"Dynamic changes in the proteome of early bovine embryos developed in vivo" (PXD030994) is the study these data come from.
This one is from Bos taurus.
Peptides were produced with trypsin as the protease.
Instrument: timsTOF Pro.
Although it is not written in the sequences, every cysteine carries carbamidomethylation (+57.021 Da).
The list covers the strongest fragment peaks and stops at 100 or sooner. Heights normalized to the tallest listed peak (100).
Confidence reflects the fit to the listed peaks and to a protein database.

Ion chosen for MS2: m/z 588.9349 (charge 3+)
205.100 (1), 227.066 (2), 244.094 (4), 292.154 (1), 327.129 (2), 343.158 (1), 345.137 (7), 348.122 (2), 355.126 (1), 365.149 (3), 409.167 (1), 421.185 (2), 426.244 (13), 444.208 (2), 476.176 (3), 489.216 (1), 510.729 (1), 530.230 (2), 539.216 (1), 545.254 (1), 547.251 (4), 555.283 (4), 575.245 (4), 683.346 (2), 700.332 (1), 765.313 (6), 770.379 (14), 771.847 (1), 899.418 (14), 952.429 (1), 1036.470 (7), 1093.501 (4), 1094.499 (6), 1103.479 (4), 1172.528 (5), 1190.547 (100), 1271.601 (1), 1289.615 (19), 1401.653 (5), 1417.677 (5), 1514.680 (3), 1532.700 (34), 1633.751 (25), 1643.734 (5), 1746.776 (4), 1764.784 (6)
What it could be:
1. MTDQVPGHESQEPGPR: confident
Modifications: none; Molecular formula: C72H113N23O27S; Precursor error: -3.9 ppm; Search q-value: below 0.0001; From protein: Transducin-like enhancer protein 6 (TLE6, A0AAA9ST08); Protein positions: 204-219; Species: Bos taurus; Measured neutral mass: 1763.783 Da; Residues the ladder does not order: P13-R16
Explained peaks: a2 (205.100), int. TDQ-H2O (327.129), int. DQV (343.158), int. TDQ (345.137), b3 (348.122), y4 (426.244), int. TDQV (444.208), b4 (476.176), b9-H2O(2+) (489.216), y15(3+) (545.254), y10(2+) (547.251), y5 (555.283), b5 (575.245), y6 (683.346), y13-H2O(2+) (700.332), y7 (770.379), y8 (899.418), y9 (1036.470), y10 (1093.501), y11-H2O (1172.528), y11 (1190.547), y12-H2O (1271.601), y12 (1289.615), y13 (1417.677), y14-H2O (1514.680), y14 (1532.700), y15 (1633.751), precursor (1764.784)